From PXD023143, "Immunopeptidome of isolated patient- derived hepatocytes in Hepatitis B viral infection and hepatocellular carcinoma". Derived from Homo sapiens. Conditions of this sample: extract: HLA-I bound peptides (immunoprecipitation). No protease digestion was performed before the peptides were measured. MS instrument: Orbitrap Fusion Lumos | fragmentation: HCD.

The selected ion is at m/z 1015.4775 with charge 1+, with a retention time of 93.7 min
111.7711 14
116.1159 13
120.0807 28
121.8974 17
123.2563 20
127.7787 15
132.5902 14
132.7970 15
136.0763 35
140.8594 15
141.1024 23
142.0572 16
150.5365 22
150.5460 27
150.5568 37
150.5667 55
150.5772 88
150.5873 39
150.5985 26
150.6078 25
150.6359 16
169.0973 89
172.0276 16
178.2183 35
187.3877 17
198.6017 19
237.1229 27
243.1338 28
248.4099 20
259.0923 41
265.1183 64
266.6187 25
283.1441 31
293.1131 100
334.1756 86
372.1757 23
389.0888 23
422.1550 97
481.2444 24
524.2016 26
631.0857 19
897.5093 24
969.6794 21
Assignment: YEELFPAF 99%
Molecular formula: C51H66N8O14
Precursor error: +0.4 ppm
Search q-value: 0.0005
Measured neutral mass: 1014.470 Da
Residues whose order the peaks leave open: Y1-E2, A7-F8
Explained peaks:
293.1131 b(2)
422.1550 b(3)
334.1756 y(3)
265.1183 a(2)
136.0763 Y immonium
120.0807 F immonium
237.1229 y(2)
481.2444 y(4)
372.1757 int(EEL)